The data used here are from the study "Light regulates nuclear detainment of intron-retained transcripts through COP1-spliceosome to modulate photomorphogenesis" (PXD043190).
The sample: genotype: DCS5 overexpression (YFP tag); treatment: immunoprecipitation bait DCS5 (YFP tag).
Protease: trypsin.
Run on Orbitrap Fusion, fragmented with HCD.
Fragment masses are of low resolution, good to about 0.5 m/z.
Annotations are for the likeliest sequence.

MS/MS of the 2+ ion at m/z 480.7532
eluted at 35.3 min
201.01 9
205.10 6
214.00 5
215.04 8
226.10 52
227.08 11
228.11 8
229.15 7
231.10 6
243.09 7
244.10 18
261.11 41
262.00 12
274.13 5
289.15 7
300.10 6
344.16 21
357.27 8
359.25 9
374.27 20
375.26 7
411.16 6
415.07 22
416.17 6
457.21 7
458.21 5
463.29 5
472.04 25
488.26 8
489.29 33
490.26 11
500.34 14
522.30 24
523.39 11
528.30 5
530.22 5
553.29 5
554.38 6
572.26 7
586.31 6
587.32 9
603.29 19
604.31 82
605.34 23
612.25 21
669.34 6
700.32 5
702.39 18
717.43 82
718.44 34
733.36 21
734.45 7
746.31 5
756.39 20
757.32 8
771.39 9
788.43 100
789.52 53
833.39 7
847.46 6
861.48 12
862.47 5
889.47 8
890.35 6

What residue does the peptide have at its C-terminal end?
It is lysine (K).

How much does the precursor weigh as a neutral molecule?
The calculation (m/z − 1.00728) × 2 returns 959.492 Da.

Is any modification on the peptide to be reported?
No, there is none to report.

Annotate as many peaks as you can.
261.11 = y2 +NK, 374.27 = y3 +L, 489.29 = y4 +D, 604.31 = y5 +D, 717.43 = y6 +L, 359.25 = y6(2+), 788.43 = y7 +A, 889.47 = y8 +T, 244.10 = b3 +ATA, 587.32 = b6 +LDD, 243.09 = y2-H2O, 586.31 = y5-H2O, 771.39 = y7-NH3, 226.10 = b3-H2O, 472.04 = precursor-H2O(2+), 375.26 = y3 M+1, 490.26 = y4 M+1, 605.34 = y5 M+1, 718.44 = y6 M+1, 789.52 = y7 M+1

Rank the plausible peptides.
ATALDDLNK, 99%